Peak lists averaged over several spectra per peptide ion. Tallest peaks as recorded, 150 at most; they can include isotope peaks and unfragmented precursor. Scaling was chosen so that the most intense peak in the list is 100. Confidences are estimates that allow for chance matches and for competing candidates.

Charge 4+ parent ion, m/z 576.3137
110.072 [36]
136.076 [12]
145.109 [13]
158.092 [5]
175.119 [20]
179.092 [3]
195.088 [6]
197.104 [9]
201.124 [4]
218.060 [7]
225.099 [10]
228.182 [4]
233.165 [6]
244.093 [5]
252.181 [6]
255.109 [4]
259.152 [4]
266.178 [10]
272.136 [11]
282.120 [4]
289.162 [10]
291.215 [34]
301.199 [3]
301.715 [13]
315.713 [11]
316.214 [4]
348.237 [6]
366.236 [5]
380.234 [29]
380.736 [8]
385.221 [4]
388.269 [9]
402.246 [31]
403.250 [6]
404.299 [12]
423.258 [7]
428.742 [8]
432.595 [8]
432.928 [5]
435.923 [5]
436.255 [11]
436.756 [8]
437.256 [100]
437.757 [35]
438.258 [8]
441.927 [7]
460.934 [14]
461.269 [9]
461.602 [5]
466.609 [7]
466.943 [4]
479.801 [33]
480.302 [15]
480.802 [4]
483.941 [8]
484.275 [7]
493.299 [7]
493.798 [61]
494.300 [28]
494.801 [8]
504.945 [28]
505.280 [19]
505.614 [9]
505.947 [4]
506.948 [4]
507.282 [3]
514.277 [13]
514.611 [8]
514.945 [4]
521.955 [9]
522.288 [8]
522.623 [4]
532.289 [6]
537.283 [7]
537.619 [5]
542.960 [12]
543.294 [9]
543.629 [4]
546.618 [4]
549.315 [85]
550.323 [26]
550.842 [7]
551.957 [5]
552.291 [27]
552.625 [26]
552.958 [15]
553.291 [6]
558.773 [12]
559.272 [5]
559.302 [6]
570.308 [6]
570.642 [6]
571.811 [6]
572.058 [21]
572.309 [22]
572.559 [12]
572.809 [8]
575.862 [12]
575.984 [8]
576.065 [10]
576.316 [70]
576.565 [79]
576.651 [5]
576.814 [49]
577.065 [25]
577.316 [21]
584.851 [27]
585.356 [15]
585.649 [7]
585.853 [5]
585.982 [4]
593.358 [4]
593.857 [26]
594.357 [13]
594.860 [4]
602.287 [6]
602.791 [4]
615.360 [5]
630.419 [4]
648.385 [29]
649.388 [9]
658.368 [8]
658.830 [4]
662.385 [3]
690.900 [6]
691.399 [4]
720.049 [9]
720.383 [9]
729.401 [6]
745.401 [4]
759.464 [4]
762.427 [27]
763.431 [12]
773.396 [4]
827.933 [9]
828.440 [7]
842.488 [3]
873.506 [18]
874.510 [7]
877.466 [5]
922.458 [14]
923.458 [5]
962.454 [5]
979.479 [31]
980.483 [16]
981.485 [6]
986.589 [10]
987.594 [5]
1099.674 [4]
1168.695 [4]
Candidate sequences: {"(+144.10)-NK(+144.10)VENIISHGC(+57.02)NVFINR": "very high"}
Calculated mass: 2301.2256 Da
Explained intensity: 73%
Bond coverage: 16 of 16
Stretches of unproven order: none
Peak annotations: immonium H (110.072), intact tag (145.109), y1-NH3 (158.092), y1 (175.119), internal-HG (195.088), internal-SH-CO (197.104), internal-IS (201.124), internal-GC(+57.02) (218.060), internal-SH (225.099), internal-EN (244.093), b1 (259.152), b2(2+) (266.178), y2-NH3 (272.136), internal-SHG (282.120), y2 (289.162), b3(2+) (315.713), b3(2+) M+1 (316.214), b4(2+) (380.234), b4(2+) M+1 (380.736), y3-NH3 (385.221), y3 (402.246), y3 M+1 (403.250), b5-NH3(2+) (428.742), b5(2+) (437.256), b5(2+) M+1 (437.757), b5(2+) M+2 (438.258), b9(3+) (441.927), b10(3+) (460.934), b10(3+) M+1 (461.269), b10(3+) M+2 (461.602), b6(2+) (493.798), b6(2+) M+1 (494.300), b6(2+) M+2 (494.801), b11(3+) (514.277), b11(3+) M+1 (514.611), b11(3+) M+2 (514.945), y4-NH3 (532.289), y4 (549.315), y4 M+1 (550.323), b12(3+) (552.291), b12(3+) M+1 (552.625), b12(3+) M+2 (552.958), b12(3+) M+3 (553.291), y9(2+) (558.773), y9(2+) M+1 (559.272), p-H2O(4+) (571.811), p-NH3(4+) (572.058), p-NH3(4+) M+1 (572.309), p-NH3(4+) M+2 (572.559), p-NH3(4+) M+3 (572.809), p(4+) (576.316), p(4+) M+1 (576.565), p(4+) M+2 (576.814), p(4+) M+3 (577.065), b8-H2O(2+) (584.851), b8-H2O(2+) M+1 (585.356), b8-H2O(2+) M+2 (585.853), b8(2+) (593.857), b8(2+) M+1 (594.357), b8(2+) M+2 (594.860), y10(2+) (602.287), y10(2+) M+1 (602.791), internal-K(+144.10)VEN (615.360), b3 (630.419), y5 (648.385), y5 M+1 (649.388), y11(2+) (658.830), b9(2+) (662.385), b10(2+) (690.900), b10(2+) M+1 (691.399), y6-NH3 (745.401), b4 (759.464), y6 (762.427), y6 M+1 (763.431), b12(2+) (827.933), b12(2+) M+1 (828.440), b5 (873.506), b5 M+1 (874.510), b13(2+) (877.466), y7 (922.458), y7 M+1 (923.458), y8-NH3 (962.454), y8 (979.479), y8 M+1 (980.483), y8 M+2 (981.485), b6 (986.589), b6 M+1 (987.594), b7 (1099.674), b8-H2O (1168.695)

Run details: The sample derives from Plasmodium falciparum. The fragmentation method was HCD.